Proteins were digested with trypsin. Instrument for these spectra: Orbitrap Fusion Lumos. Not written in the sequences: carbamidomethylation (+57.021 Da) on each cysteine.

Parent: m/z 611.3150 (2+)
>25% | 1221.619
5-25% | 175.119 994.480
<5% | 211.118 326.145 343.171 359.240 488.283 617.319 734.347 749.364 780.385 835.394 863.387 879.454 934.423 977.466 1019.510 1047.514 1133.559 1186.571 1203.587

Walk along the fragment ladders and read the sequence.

A neutral mass of 1220.615 Da follows from the precursor at m/z 611.3150 with charge 2+.

The y ladder begins at 19.018 (water plus a proton) and is read from the C-terminus:
y1 175.119: +156.101 = R
y3 359.240: +184.121 = a mass that would fit A + L/I
y4 488.283: +129.043 = E
y5 617.319: +129.036 = E
y6 780.385: +163.066 = Y
y7 879.454: +99.069 = V
y8 994.480: +115.026 = D
From the last y ion up to MH+: 227.14 = a mass that would fit A + R, or L/I + N, or Q + V

b series, read from the N-terminus, beginning at a proton (1.007):
b? 343.171: +342.164 = a mass that would fit R + W
b? 734.347: +391.176 = a gap that this step does not resolve
b? 863.387: +129.040 = E
b? 934.423: +71.036 = A
b? 1047.514: +113.091 = L/I
How far from the last b ion to MH+ minus water? 156.10 = R

These singly charged ions give only part of the sequence: {227.14}DVYEEALR. L = Leu or Ile.

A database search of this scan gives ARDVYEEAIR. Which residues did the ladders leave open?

The gap of 227.14 is AR, calculated 227.138.
Calculated mass 1220.615 Da; observed 1220.615 Da.

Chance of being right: 99%
Annotation: {"175.119": "y1", "211.118": "b2-NH3", "326.145": "b3-NH3", "343.171": "b3", "359.240": "y3", "488.283": "y4", "617.319": "y5", "734.347": "b6", "780.385": "y6", "835.394": "a7", "863.387": "b7", "879.454": "y7", "934.423": "b8", "994.480": "y8", "1019.510": "a9", "1047.514": "b9", "1133.559": "y9-NH3", "1221.619": "p"}